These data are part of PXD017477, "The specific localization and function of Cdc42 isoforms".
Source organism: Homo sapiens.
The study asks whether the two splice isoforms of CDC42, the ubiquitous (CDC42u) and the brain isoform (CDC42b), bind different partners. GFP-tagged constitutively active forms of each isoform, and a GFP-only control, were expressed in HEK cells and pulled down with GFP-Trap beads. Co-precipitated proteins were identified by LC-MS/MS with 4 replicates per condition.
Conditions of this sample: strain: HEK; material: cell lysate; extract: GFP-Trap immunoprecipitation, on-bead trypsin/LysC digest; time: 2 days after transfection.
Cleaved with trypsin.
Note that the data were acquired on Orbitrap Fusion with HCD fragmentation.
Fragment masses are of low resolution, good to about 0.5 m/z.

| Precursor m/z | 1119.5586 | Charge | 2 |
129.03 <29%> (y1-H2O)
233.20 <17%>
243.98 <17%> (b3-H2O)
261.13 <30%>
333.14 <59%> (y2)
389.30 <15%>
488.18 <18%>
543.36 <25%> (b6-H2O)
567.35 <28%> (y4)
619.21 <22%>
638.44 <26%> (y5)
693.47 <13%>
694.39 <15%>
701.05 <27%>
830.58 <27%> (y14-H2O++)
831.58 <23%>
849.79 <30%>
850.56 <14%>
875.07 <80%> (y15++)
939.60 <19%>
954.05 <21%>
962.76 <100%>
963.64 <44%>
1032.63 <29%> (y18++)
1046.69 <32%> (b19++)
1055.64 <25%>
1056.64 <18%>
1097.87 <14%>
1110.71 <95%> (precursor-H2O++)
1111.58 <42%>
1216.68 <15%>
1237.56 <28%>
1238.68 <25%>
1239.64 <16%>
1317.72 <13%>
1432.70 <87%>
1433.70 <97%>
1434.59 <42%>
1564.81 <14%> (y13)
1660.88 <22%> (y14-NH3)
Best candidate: SSSLDALGPTRKEEEASFWK
Assignment confidence: probable
Mods: none
Calculated monoisotopic mass: 2237.0964 Da
Mass error: +2.8 ppm
Backbone bonds with an ion: 7 of 19
Organism: Homo sapiens
Precursor neutral mass: 2237.103 Da
Stretches of unproven order: S3-D5, A6-L7, G8-E15, S17-F18